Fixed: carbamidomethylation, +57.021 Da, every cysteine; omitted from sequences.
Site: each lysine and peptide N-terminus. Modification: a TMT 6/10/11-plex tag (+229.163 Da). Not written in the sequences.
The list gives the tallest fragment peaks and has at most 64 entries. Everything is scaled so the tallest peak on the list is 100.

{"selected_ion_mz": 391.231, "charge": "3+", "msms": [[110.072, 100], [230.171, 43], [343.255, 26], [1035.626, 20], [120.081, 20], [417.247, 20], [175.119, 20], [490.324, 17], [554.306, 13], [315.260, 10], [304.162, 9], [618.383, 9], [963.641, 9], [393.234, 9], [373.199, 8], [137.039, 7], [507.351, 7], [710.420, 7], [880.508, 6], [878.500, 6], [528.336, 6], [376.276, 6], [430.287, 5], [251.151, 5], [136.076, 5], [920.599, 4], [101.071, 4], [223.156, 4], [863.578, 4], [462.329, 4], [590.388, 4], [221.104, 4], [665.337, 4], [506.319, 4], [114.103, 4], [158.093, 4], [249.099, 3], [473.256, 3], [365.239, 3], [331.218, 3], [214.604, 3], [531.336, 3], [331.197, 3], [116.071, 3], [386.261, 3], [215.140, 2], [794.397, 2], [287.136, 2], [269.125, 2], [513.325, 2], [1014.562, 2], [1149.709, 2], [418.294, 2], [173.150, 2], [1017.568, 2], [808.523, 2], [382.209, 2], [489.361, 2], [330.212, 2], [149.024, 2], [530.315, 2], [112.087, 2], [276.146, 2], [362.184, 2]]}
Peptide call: LFQHLER, high, 99%
Calculated monoisotopic mass: 1170.6712 Da
Cleavages seen: 6 of 6
From protein: ATP-binding cassette sub-family A member 2 (ABCA2, Q9BZC7)
Position in protein: 1291-1297
Species: Homo sapiens
Order taken from the database: none
Peak annotations: 175.119 (y1+); 304.162 (y2+); 417.247 (y3+); 554.306 (y4+); 343.255 (b1+); 490.324 (b2+); 618.383 (b3+); 158.093 (y1-NH3+); 287.136 (y2-NH3+); 665.337 (y5-NH3+); 315.260 (a1+); 462.329 (a2+); 590.388 (a3+); 223.156 (internal HL-CO); 251.151 (internal HL); 101.071 (imm. Q); 110.072 (imm. H); 112.087 (imm. R-NH3); 120.081 (imm. F); 230.171 (intact tag)

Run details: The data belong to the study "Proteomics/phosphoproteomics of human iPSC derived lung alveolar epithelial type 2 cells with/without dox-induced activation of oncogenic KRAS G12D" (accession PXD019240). Organism of origin: Homo sapiens. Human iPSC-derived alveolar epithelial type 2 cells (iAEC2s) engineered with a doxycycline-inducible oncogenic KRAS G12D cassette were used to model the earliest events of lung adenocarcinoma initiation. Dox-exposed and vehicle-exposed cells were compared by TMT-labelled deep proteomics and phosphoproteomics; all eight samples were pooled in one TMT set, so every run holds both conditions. Experimental condition: strain: iPSC line with NKX2-1 GFP and SFTPC tdTomato reporters; material: iPSC-derived alveolar epithelial type 2 cells; genotype: doxycycline-inducible KRAS G12D in AAVS1; extract: whole proteome; tmt mix: doxycycline vs vehicle. Peptides were produced with trypsin as the protease. The measurements were made on Q Exactive HF-X. Where isotope peaks gave a fragment's charge, it was converted to its singly charged m/z.